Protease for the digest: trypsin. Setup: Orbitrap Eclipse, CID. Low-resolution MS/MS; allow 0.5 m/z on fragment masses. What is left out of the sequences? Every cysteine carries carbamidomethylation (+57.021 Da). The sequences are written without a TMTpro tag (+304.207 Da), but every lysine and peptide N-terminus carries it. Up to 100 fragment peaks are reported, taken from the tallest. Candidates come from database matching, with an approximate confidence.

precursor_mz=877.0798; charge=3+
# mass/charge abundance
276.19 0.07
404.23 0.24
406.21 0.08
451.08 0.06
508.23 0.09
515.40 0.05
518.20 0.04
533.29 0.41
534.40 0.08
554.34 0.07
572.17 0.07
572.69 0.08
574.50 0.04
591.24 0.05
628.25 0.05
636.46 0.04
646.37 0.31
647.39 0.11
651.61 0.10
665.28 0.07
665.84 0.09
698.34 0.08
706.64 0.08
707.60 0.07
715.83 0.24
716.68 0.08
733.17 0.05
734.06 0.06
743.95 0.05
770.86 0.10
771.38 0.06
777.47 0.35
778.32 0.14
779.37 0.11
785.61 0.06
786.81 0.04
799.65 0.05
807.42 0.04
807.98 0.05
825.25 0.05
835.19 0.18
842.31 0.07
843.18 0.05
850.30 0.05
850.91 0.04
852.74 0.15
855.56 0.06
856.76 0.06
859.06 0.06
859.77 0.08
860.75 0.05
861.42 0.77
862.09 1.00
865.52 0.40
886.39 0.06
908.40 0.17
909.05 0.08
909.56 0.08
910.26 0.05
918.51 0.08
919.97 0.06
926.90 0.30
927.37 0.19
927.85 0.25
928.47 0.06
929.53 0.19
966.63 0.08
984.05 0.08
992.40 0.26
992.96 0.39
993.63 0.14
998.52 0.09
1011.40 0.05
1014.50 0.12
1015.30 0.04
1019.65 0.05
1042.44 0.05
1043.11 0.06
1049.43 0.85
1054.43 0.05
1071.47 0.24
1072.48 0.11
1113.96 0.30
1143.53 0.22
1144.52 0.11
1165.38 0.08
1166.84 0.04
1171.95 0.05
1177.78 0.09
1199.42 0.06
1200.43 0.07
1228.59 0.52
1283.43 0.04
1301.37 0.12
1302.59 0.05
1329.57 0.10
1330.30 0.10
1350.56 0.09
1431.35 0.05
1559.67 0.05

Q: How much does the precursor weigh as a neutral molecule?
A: The expression (m/z − 1.00728) × 3 evaluates to 2628.218 Da.

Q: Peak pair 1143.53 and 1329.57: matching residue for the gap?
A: For a gap of 186.04, the match is tryptophan (W), with residue mass 186.08.

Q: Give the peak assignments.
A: 276.19 (y2), 404.23 (y3), 533.29 (y4), 646.37 (y5), 777.47 (y6), 908.40 (y7), 1071.47 (y8), 743.95 (y11++), 966.63 (y15++), 406.21 (b1), 698.34 (b3), 886.39 (b5), 1014.50 (b6), 1143.53 (b7), 1329.57 (b8), 715.83 (b9++), 861.42 (b11++), 926.90 (b12++), 992.40 (b13++), 1049.43 (b14++), 1113.96 (b15++), 1177.78 (b16++), 1054.43 (y8-NH3), 770.86 (b10-H2O++), 534.40 (y4 13C), 647.39 (y5 13C), 778.32 (y6 13C), 1015.30 (b6 13C), 1072.48 (y8 13C), 1144.52 (b7 13C)

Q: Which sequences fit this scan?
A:
1) TYESTQEWTQYMMLEQTR (confidence 99%)

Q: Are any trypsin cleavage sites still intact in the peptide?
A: No, none.